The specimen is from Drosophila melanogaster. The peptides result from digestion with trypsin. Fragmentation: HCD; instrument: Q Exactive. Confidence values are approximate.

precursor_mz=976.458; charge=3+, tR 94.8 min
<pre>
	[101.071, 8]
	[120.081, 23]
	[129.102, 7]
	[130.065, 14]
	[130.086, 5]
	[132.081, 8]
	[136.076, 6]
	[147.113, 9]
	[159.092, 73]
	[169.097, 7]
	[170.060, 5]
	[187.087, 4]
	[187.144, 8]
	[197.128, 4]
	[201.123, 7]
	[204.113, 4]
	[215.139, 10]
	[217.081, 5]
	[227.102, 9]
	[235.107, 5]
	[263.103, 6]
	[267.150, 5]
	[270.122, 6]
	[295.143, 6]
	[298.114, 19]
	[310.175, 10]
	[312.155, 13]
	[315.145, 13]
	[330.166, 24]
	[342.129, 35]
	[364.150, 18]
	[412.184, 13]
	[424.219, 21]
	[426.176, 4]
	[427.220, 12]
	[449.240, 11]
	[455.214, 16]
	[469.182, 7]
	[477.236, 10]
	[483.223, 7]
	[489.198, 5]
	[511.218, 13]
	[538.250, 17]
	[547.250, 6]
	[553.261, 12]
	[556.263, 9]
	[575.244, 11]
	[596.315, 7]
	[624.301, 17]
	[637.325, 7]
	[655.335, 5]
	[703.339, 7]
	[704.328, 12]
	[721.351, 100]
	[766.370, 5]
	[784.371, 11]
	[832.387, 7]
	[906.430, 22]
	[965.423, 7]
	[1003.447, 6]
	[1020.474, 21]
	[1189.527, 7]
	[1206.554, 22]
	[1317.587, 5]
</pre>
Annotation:
147.113,y1
310.175,y2
424.219,y3
553.261,y4
906.430,y8
1020.474,y9
1206.554,y10
215.139,b2
330.166,b3
477.236,b4
624.301,b5
721.351,b6
965.423,b8
129.102,y1-H2O
130.086,y1-NH3
704.328,y6-NH3
1003.447,y9-NH3
1189.527,y10-NH3
1317.587,y11-NH3
197.128,b2-H2O
312.155,b3-H2O
703.339,b6-H2O
832.387,b7-H2O
187.144,a2
449.240,a4
169.097,internal PA
201.123,internal TV
217.081,internal TD
227.102,internal PE
235.107,internal DF-CO
263.103,internal DF
267.150,internal FF-CO
295.143,internal FF
315.145,internal WQ
342.129,internal PED
364.150,internal TDF
412.184,internal PAEN
455.214,internal PEDI
489.198,internal FPED
511.218,internal TDFF
556.263,internal PEDIT
575.244,internal PAENY
101.071,immonium Q
120.081,immonium F
136.076,immonium Y
159.092,immonium W
Call: ITDFFPEDITVEWQWNGQPAENYK - 99%
Mods: none | Formula: C136H187N31O42 | Monoisotopic mass: 2926.3450 Da | Intensity explained: 81% | Cleavages seen: 13 of 23 | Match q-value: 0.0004 | Observed mass: 2926.352 Da | Specificity: one end was not made by the enzyme | Order not shown by the fragments: I1-T2, E7-D8, I9-Q14, G17-A20